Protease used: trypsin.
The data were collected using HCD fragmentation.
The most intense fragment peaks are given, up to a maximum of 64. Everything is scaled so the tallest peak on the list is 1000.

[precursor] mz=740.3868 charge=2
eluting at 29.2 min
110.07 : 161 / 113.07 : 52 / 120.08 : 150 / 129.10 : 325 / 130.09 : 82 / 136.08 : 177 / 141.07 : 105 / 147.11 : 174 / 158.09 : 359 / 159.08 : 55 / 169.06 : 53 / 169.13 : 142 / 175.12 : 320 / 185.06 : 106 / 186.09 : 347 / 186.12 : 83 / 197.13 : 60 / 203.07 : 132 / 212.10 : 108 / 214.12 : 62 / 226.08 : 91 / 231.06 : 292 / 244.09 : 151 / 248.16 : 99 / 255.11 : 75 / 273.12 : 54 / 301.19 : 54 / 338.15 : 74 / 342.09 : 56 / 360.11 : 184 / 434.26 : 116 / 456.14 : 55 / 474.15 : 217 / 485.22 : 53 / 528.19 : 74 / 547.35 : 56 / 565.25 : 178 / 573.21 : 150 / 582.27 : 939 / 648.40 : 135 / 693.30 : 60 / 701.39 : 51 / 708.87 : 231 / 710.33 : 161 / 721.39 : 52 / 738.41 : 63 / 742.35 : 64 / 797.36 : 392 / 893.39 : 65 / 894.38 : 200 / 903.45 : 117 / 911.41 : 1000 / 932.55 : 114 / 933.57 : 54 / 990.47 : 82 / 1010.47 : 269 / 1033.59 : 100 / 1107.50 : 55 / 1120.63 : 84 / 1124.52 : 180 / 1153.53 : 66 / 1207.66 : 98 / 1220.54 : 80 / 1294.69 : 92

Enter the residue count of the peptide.
Its length is 15 residues.

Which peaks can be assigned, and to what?
147.11 (y1 +K), 248.16 (y2 +T), 434.26 (y4 +SV), 547.35 (y5 +L), 648.40 (y6 +T), 932.55 (y9 +GNI), 1033.59 (y10 +T), 1120.63 (y11 +S), 1207.66 (y12 +S), 1294.69 (y13 +S), 186.09 (b2 +NA), 273.12 (b3 +S), 129.10 (y1-H2O), 130.09 (y1-NH3), 169.06 (b2-NH3), 255.11 (b3-H2O), 158.09 (a2)

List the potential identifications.
NASSSTGNITLSVTK
Confidence in the match: very high